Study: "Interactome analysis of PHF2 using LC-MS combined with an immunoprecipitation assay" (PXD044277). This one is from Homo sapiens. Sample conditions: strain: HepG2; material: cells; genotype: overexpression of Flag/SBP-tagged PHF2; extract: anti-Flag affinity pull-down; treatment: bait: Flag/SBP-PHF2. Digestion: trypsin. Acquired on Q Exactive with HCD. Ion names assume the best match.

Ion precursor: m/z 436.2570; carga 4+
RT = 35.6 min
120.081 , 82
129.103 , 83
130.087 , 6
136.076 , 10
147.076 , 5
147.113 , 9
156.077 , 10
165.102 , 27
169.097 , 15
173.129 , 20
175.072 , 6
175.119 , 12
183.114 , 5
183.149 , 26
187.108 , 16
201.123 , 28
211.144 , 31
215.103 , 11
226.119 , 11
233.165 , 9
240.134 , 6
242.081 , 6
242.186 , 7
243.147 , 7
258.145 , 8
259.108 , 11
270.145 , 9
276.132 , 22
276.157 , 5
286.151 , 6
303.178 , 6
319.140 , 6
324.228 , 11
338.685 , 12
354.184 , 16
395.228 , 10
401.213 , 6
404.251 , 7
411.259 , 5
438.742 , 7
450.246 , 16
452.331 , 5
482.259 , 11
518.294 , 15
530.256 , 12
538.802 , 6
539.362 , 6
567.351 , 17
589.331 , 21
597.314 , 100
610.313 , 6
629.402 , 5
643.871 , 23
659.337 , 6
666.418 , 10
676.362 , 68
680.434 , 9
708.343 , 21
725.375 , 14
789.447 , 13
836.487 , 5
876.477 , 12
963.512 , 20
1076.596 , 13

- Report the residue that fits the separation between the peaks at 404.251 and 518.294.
  The residue mass of asparagine (N) is 114.043, which matches the gap of 114.043.

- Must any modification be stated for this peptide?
  No modification to report.

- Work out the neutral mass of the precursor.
  M = (m/z − 1.00728) × 4 = 1740.999 Da.

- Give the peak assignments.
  [(129.103, "y1-H2O"), (676.362, "y6"), (643.871, "y12++"), (589.331, "y5"), (963.512, "y9"), (187.108, "a2"), (518.294, "y4"), (789.447, "y7"), (1076.596, "y10"), (876.477, "y8"), (338.685, "y6++"), (324.228, "internal-PLL"), (482.259, "y9++"), (215.103, "b2"), (666.418, "b6"), (395.228, "y7++"), (147.113, "y1"), (258.145, "y2-H2O"), (404.251, "y3"), (438.742, "y8++"), (130.087, "y1-NH3"), (659.337, "y6-NH3"), (538.802, "y10++"), (401.213, "internal-SANK"), (411.259, "internal-PLLS"), (276.157, "y2")]

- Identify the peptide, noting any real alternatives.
  VDLKPLLSSLSANKEK
Reliability: confident, 99%

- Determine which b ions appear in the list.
  b2 and b6.

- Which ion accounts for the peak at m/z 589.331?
  m/z 589.331 is assigned as y5, that is, the last 5 residues (ANKEK), charge 1+.

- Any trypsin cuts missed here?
  After K14; 1 in total.

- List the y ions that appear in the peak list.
  y1, y2, y3, y4, y5, y6, y7, y8, y9, y10 and y12.